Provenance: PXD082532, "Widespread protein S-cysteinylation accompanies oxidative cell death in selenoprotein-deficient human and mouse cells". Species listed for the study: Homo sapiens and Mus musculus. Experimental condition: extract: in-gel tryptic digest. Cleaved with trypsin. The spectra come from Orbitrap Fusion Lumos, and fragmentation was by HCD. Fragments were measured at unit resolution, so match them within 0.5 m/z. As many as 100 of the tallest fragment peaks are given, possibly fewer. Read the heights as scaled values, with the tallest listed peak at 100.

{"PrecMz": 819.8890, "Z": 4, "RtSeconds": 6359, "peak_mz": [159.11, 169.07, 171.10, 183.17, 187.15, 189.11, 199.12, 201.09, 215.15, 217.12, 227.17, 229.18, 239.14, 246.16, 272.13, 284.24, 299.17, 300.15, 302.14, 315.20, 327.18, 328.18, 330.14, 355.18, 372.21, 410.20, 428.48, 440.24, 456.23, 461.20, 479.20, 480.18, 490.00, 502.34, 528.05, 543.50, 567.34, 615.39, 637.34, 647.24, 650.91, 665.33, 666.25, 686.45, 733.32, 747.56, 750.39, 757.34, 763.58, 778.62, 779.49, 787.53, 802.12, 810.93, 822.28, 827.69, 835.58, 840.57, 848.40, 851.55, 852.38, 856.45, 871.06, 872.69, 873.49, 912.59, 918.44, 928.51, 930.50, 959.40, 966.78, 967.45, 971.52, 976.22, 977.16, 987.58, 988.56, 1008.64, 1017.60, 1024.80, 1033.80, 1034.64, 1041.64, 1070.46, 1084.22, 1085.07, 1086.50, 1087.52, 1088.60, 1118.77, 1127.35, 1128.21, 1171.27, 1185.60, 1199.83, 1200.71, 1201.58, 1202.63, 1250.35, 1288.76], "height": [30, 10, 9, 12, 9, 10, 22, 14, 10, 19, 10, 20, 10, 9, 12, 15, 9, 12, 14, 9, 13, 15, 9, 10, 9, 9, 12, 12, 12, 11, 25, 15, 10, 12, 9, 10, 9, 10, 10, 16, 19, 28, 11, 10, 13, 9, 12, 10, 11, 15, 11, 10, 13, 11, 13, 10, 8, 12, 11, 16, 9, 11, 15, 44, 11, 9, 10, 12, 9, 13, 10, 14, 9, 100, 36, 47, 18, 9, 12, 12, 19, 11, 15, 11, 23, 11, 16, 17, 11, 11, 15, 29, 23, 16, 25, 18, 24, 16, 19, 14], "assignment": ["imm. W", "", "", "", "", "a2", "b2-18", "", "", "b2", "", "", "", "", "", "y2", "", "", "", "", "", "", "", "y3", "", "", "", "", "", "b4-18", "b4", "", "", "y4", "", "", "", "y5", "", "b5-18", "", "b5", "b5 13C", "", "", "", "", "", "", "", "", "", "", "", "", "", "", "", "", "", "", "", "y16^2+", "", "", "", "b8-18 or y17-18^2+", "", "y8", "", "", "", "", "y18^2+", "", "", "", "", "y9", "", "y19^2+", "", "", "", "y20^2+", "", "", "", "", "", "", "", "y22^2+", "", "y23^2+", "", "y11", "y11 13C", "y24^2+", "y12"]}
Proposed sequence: (+42.01)-SSFDWLTGSSTDPLVDHTSPSSDSLLFAHK (confidence 80%) / another sequence or form (confidence 20%)
Measured neutral mass: 3275.527 Da